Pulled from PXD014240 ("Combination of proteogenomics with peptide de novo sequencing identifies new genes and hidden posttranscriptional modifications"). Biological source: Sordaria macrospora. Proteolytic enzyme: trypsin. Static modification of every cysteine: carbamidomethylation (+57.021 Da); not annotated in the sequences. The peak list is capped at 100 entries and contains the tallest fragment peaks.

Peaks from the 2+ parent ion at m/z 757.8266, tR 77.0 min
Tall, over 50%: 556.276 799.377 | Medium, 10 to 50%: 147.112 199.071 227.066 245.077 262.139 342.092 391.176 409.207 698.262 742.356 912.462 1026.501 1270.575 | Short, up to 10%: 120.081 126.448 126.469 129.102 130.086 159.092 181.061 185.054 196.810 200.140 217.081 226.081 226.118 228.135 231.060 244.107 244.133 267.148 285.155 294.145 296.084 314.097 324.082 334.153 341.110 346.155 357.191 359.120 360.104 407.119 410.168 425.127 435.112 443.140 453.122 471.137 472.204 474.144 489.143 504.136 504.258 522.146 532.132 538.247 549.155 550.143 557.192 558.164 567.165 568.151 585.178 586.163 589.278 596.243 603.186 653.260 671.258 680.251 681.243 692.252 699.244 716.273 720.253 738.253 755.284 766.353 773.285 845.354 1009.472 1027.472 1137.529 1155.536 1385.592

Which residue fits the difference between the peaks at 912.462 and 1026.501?
The spacing comes out at 114.039. That corresponds to asparagine (N), residue mass 114.043.

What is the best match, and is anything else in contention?
EDDENLGWFFDK - 99%

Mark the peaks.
[(120.081, "Imm-F"), (129.102, "y1-H2O"), (130.086, "y1-NH3"), (147.112, "y1"), (159.092, "Imm-W"), (200.140, "internal NL-CO"), (217.081, "a2"), (227.066, "b2-H2O"), (228.135, "internal NL"), (231.060, "internal DD"), (244.107, "internal GW"), (245.077, "b2"), (262.139, "y2"), (285.155, "internal NLG"), (334.153, "internal WF"), (341.110, "internal DEN-H2O"), (342.092, "b3-H2O"), (357.191, "internal LGW"), (359.120, "internal DEN"), (360.104, "b3"), (391.176, "internal GWF"), (409.207, "y3"), (410.168, "internal FFD"), (471.137, "b4-H2O"), (472.204, "internal DENL"), (474.144, "internal DDEN"), (489.143, "b4"), (504.258, "internal LGWF"), (538.247, "internal GWFF"), (556.276, "y4"), (585.178, "b5-H2O"), (586.163, "b5-NH3"), (603.186, "b5"), (698.262, "b6-H2O"), (699.244, "b6-NH3"), (716.273, "b6"), (742.356, "y5"), (755.284, "b7-H2O"), (799.377, "y6"), (912.462, "y7"), (1009.472, "y8-NH3"), (1026.501, "y8"), (1137.529, "y9-H2O"), (1155.536, "y9"), (1270.575, "y10"), (1385.592, "y11")]

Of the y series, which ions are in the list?
y1, y2, y3, y4, y5, y6, y7, y8, y9, y10 and y11.

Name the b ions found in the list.
b2, b3, b4, b5 and b6.

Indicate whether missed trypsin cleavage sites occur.
None present.